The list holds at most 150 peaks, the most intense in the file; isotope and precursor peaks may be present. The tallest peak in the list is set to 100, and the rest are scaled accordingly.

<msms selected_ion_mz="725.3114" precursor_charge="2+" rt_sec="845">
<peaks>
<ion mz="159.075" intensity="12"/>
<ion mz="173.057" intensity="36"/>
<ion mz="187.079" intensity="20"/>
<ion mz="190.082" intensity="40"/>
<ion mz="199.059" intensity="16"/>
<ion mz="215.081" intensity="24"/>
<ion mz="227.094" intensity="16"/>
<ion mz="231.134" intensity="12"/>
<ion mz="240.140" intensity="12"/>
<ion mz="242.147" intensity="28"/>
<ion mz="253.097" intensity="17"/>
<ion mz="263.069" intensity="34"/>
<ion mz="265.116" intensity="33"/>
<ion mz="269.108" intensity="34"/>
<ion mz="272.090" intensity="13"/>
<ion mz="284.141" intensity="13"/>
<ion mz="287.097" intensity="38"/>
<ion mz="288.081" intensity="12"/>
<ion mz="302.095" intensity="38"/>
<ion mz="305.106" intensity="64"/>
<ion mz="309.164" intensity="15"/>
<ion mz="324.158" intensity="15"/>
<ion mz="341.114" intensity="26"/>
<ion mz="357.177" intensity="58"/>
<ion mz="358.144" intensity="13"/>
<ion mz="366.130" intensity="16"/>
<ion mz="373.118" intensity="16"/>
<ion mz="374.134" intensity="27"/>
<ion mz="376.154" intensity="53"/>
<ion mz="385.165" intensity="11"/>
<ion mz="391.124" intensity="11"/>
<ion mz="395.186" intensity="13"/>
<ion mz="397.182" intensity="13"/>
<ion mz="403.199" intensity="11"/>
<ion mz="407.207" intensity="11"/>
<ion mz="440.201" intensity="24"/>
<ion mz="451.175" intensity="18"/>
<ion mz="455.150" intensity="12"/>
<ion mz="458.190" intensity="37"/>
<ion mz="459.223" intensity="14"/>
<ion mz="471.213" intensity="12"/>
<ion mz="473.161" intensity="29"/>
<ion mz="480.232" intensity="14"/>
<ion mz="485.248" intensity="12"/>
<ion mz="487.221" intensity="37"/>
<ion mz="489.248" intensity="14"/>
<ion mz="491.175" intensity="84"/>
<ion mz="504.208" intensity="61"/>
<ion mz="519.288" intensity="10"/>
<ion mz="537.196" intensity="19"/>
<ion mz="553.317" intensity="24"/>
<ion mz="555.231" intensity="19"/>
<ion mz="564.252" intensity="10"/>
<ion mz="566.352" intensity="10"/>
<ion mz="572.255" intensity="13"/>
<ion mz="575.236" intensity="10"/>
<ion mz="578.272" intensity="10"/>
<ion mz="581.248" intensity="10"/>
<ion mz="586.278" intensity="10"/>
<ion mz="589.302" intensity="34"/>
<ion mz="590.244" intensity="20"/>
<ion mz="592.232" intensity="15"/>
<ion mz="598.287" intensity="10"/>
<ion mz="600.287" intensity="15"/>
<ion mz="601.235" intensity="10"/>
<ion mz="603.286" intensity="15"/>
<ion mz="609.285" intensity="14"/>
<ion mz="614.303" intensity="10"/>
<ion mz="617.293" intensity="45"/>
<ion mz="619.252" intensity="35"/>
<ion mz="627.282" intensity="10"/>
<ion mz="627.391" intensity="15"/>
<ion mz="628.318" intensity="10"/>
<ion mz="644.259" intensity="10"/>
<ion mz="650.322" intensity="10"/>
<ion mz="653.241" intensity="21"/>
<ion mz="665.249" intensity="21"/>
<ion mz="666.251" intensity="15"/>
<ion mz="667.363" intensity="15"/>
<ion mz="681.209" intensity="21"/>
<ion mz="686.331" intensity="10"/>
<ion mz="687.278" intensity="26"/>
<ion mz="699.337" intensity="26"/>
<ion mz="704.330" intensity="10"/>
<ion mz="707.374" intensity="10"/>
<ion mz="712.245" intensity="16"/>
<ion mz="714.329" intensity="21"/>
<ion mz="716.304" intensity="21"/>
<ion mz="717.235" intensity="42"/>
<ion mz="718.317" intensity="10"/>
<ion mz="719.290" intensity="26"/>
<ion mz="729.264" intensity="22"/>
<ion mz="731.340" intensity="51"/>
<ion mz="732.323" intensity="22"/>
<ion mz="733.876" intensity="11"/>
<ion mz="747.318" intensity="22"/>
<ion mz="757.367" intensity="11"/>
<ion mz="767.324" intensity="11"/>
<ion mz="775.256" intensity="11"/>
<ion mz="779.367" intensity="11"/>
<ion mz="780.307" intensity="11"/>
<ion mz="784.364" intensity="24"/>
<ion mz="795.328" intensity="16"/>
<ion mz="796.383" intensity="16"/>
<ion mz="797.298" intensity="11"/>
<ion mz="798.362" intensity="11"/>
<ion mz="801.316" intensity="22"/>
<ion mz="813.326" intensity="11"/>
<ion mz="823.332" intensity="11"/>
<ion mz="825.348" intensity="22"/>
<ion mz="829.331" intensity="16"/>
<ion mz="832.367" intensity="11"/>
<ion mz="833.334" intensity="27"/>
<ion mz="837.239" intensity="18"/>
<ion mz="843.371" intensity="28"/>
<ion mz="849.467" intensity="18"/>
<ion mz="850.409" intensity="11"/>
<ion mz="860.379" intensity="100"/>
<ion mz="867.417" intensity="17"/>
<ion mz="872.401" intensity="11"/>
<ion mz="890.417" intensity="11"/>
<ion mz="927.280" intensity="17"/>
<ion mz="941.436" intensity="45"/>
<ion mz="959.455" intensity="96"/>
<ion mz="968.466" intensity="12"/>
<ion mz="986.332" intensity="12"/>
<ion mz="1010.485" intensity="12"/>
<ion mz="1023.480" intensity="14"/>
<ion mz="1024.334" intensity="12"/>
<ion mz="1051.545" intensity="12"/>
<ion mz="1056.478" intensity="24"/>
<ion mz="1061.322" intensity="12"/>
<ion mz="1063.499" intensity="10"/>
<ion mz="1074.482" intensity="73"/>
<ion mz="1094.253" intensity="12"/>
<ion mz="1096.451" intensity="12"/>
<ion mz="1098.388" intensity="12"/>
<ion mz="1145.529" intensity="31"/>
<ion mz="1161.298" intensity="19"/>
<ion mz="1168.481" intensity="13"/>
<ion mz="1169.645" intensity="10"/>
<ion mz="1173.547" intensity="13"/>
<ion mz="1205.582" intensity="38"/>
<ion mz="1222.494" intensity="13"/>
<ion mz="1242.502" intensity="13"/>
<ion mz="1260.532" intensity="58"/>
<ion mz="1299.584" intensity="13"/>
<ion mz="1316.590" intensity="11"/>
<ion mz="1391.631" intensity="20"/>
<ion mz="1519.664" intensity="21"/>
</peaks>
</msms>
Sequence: LQDM[+15.9949]INEVDADGN
ID confidence: 0.99
PTMs: oxidation on M4
Theoretical neutral mass: 1448.6089 Da
Precursor error: -0.5 ppm
Bond coverage: 10 of 12
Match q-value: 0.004
Taxon: Homo sapiens
Neutral mass: 1448.608 Da
Order not shown by the fragments: L1-Q2, G12-N13
Fragment assignments: 173.057 is y2-NH3 | 190.082 is y2 | 242.147 is b2 | 263.069 is internal DM[+15.9949] | 287.097 is y3-H2O | 288.081 is y3-NH3 | 302.095 is internal DAD | 305.106 is y3 | 357.177 is b3 | 358.144 is y4-H2O | 376.154 is y4 | 391.124 is internal QDM[+15.9949] | 458.190 is internal NEVD | 473.161 is y5-H2O | 491.175 is y5 | 504.208 is b4 | 589.302 is a5 | 590.244 is y6 | 600.287 is b5-NH3 | 617.293 is b5 | 714.329 is b6-NH3 | 716.304 is prec-H2O++ | 719.290 is y7 | 731.340 is b6 | 796.383 is b7-CH4SO | 833.334 is y8 | 843.371 is b7-NH3 | 860.379 is b7 | 941.436 is b8-H2O | 959.455 is b8 | 1010.485 is b9-CH4SO | 1056.478 is b9-H2O | 1074.482 is b9 | 1145.529 is b10 | 1242.502 is b11-H2O | 1260.532 is b11 | 1299.584 is b12-H2O

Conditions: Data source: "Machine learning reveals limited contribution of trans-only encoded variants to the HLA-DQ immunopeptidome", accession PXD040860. Sample source (organism): Homo sapiens. The sample: run type: fraction series; strain: IHW09023; material: HLA-homozygous B lymphoblastoid cells; medium: RPMI with 15% fetal bovine serum and sodium pyruvate; extract: HLA-DQ-bound peptides (SPVL3 antibody affinity eluate); fraction: RP-HPLC fraction 17. Which protease was used? None; the peptides were measured undigested. Data acquired on TripleTOF 5600.